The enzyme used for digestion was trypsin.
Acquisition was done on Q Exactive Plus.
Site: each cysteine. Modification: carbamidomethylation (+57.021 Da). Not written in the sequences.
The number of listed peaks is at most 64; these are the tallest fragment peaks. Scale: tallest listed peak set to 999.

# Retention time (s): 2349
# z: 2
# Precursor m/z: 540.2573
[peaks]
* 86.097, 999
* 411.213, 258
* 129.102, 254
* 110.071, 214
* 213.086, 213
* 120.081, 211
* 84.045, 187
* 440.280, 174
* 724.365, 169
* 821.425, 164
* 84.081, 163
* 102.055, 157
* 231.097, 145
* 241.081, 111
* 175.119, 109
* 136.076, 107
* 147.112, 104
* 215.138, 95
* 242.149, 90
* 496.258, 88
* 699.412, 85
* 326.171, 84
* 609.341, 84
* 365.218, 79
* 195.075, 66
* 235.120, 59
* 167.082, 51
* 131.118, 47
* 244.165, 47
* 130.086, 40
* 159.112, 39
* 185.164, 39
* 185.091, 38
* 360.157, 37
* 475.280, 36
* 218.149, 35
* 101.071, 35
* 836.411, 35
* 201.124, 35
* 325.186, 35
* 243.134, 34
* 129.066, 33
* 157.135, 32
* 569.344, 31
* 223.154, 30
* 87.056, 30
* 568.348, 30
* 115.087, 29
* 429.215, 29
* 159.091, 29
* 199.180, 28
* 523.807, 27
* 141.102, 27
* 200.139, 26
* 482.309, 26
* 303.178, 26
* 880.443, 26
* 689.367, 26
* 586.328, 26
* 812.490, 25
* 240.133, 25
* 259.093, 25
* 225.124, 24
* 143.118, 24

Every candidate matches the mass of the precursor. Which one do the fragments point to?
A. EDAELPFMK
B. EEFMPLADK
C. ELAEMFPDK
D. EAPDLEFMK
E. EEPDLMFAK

Answer E: EEPDLMFAK.

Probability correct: 99%
Peak labels: imm. E-H2O at 84.05 | imm. K-NH3 at 84.08 | imm. L/I at 86.10 | a1 at 102.06 | imm. F at 120.08 | y1-H2O at 129.10 | y1-NH3 at 130.09 | y1 at 147.11 | int(PD-CO) at 185.09 | y2-H2O at 200.14 | y2-NH3 at 201.12 | int(PD) at 213.09 | y2 at 218.15 | a2 at 231.10 | b2-H2O at 241.08 | b2 at 259.09 | int(PDL) at 326.17 | int(DLM) at 360.16 | y3 at 365.22 | y7 2+ at 411.21 | y4 at 496.26 | y5 at 609.34 | y6 at 724.37 | y7 at 821.43